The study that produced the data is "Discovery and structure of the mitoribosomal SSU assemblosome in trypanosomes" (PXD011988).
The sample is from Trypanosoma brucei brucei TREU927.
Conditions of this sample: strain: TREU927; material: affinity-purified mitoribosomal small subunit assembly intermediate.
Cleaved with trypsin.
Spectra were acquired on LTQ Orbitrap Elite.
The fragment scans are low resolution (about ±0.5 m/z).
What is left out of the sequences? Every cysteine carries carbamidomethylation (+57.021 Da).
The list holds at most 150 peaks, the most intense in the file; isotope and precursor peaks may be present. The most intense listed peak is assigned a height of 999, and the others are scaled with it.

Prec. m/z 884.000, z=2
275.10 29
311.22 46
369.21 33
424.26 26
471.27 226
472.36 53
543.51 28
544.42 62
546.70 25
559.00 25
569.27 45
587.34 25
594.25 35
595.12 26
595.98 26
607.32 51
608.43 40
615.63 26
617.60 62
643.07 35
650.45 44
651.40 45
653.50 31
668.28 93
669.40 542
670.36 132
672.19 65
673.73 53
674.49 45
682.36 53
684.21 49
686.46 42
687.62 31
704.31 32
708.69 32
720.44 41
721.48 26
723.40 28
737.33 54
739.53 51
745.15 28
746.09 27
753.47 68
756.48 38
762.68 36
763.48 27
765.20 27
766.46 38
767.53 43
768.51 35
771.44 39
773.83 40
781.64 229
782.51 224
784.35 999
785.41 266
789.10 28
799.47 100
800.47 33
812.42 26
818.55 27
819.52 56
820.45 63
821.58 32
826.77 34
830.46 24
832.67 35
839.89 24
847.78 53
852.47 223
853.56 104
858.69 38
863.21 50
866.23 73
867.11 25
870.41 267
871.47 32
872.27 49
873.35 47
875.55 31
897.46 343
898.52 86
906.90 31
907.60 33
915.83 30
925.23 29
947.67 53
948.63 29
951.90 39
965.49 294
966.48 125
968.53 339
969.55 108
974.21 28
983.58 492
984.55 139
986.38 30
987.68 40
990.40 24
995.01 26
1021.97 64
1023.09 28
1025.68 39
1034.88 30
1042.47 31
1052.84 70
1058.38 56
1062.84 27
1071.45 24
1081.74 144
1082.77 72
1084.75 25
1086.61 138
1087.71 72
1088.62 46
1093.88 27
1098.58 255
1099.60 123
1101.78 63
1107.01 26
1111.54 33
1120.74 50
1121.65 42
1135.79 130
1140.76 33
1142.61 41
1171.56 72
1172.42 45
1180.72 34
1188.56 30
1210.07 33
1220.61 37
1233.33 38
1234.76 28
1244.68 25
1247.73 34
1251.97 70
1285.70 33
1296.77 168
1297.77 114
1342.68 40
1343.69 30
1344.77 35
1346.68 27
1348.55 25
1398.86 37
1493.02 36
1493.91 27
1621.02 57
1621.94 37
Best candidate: TVVSEAVLALDPTPVQK, probability 99%
PTMs: none
Elemental formula: C79H135N19O26
Theoretical neutral mass: 1765.9826 Da
Matched intensity: 54%
Bond coverage: 8 of 16
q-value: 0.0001
Taxon: Trypanosoma brucei
Observed mass: 1765.985 Da
Fragment ions: y2 (275.10), b4-H2O (369.21), y4 (471.27), y4 isotope (472.36), b6-H2O (569.27), b6 (587.34), y6-H2O (651.40), b7-H2O (668.28), y6 (669.40), y6 isotope (670.36), y7 (784.35), y7 isotope (785.41), b8 (799.47), b8 isotope (800.47), b9-H2O (852.47), b9-H2O isotope (853.56), b9 (870.41), b9 isotope (871.47), y8 (897.46), y8 isotope (898.52), b10-H2O (965.49), b10-H2O isotope (966.48), y9 (968.53), y9 isotope (969.55), b10 (983.58), b10 isotope (984.55), y10 (1081.74), y10 isotope (1082.77), b11 (1098.58), b11 isotope (1099.60), y11 (1180.72), b13 (1296.77), b13 isotope (1297.77)